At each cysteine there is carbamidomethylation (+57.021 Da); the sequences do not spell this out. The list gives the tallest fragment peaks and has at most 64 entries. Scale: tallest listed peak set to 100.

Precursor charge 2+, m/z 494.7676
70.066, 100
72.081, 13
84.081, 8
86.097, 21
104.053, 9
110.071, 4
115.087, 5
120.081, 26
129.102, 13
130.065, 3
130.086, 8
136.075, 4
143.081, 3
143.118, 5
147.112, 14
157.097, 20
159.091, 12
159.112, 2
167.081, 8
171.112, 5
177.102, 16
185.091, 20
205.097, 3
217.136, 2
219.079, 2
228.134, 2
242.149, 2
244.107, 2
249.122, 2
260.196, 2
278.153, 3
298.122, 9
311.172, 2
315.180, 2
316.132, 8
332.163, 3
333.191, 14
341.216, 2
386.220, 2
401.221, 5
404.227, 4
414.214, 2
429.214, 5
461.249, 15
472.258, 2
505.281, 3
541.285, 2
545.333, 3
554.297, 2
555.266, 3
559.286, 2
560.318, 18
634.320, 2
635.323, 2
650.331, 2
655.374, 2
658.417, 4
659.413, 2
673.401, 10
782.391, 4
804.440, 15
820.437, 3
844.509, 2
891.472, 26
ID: PSMIVGAWK (confidence 99%)
Molecular formula: C46H73N11O11S
Calculated mass: 987.5212 Da
Precursor mass error: -0.5 ppm
Intensity explained: 75%
Cleavages seen: 8 of 8
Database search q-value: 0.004
Stretches of unproven order: none
Peak identities:
ion	m/z
y1	147.112
y2	333.191
y3	404.227
y4	461.249
y5	560.318
y6	673.401
y7	804.440
y8	891.472
b2	185.091
b3	316.132
b4	429.214
y1-18	129.102
y1-17	130.086
y2-18	315.180
y3-18	386.220
b2-18	167.081
b3-18	298.122
a2	157.097
a4	401.221
int(SM)	219.079
int(VGA)	228.134
int(SMI)	332.163
int(IVGA)	341.216
int(VGAW)	414.214
P immonium	70.066
V immonium	72.081
K-17 immonium	84.081
L/I immonium	86.097
M immonium	104.053
W immonium	159.091

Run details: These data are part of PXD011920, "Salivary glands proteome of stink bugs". Salivary glands of four mature females per species dissected, sonicated in extraction buffer, centrifuged; reduced, alkylated, 2D Clean-Up Kit, in-solution trypsin digestion; nanoLC-ESI Q Exactive Plus, positive mode. Experimental condition: material: salivary glands (mature females); extract: soluble protein, trypsin digest. Enzymatic digestion was performed using trypsin. The mass spectrometer used for acquisition was Q Exactive Plus.